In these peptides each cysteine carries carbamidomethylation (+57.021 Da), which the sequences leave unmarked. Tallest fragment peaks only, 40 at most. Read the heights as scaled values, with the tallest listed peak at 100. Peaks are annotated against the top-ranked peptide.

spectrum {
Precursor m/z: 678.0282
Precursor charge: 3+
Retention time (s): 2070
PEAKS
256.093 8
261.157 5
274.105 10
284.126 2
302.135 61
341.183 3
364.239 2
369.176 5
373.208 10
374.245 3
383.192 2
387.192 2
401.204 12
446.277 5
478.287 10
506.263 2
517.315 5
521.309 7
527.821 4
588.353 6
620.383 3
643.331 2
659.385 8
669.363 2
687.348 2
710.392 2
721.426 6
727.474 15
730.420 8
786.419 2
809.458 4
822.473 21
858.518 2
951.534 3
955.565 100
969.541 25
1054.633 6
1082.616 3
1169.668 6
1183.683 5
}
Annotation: 446.28 is y4 | 517.32 is y5 | 588.35 is y6 | 659.39 is y7 | 730.42 is y8 | 687.35 is b6 | 786.42 is b7
Rank 1: ILVDDMVSTGGTLAAAAGTLR
Confidence: 90%
Elemental formula: C86H150N24O30S
Theoretical neutral mass: 2031.0670 Da
Error: -2.1 ppm
Intensity explained: 9%
Backbone bonds with an ion: 7 of 20
Taxon: Myxococcus xanthus
Measured neutral mass: 2031.063 Da
Termini: one end was not made by the enzyme
Residues whose order the peaks leave open: I1-M6, S8-L13, G18-R21

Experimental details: Species: Myxococcus xanthus DK 1622. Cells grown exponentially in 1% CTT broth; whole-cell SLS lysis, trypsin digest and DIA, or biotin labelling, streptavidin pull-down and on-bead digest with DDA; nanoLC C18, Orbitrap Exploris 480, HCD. Recorded for this sample: strain: DK1622 background; material: cells. Proteolysis: trypsin. Fragmentation was carried out by HCD, with Orbitrap Exploris 480 as the instrument.